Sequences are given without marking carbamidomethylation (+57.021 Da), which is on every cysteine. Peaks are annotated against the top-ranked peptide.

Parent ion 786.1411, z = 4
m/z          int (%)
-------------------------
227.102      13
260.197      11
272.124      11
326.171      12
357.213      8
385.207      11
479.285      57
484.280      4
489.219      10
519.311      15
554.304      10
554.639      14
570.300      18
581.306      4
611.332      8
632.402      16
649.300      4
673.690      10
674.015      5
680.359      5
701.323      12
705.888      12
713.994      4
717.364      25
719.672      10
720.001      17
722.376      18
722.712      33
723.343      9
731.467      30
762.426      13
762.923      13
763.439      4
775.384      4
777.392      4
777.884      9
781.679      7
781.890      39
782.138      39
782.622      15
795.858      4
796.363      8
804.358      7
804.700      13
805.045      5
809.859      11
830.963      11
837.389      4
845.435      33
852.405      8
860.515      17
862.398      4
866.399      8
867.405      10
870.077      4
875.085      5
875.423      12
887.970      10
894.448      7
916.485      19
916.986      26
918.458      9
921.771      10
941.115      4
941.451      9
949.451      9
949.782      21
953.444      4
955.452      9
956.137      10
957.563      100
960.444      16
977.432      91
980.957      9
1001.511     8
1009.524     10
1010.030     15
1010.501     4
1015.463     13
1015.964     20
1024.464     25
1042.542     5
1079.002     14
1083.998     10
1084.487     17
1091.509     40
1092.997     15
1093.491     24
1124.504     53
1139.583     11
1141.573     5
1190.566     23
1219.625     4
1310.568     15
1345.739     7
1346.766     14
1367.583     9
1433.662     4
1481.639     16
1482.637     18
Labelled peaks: 260.20 (y2), 519.31 (y5), 632.40 (y6), 731.47 (y7), 860.52 (y8), 957.56 (y9), 479.29 (y9++), 705.89 (y13++), 762.43 (y14++), 830.96 (y15++), 554.30 (y15+++), 887.97 (y16++), 916.49 (y17++), 611.33 (y17+++), 1009.52 (y18++), 722.38 (y19+++), 649.30 (b5), 862.40 (b7), 977.43 (b8), 489.22 (b8++), 1124.50 (b9), 1310.57 (b10), 1367.58 (b11), 1481.64 (b12), 809.86 (b13++), 866.40 (b14++), 980.96 (b16++), 1024.46 (b17++), 1093.00 (b18++), 804.36 (b20+++), 837.39 (b21+++), 875.09 (b22+++), 1015.46 (b17-H2O++), 1015.96 (b17-NH3++), 1084.00 (b18-H2O++), 1084.49 (b18-NH3++), 781.89 (precursor-NH3++++), 227.10 (PE internal), 326.17 (PEV internal), 554.64 (y15+++ isotope), 722.71 (y19+++ isotope), 762.92 (y14++ isotope), 782.14 (precursor-NH3++++ isotope), 804.70 (b20+++ isotope), 875.42 (b22+++ isotope), 916.99 (y17++ isotope), 1010.03 (y18++ isotope), 1093.49 (b18++ isotope), 1482.64 (b12 isotope)
Peptide candidates:
1. FETRDNVDFWGNHLTQSHPEVLGTTIK | 0.99
PTMs: none
Monoisotopic mass: 3140.5316 Da
Precursor mass error: +1.2 ppm
Share of listed intensity explained: 65%
Protein's organism: Homo sapiens
Precursor neutral mass: 3140.535 Da
Order taken from the database: F1-D5, N6-V7, T15-Q16, G23-T25, I26-K27

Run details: Taxon: Homo sapiens. Conditions of this sample: strain: U2OS; treatment: hydroxyurea; time: 2 h; extract: His10-SUMO-2 conjugate purification (denaturing). Enzyme used for proteolysis: trypsin. Fragmentation used: HCD.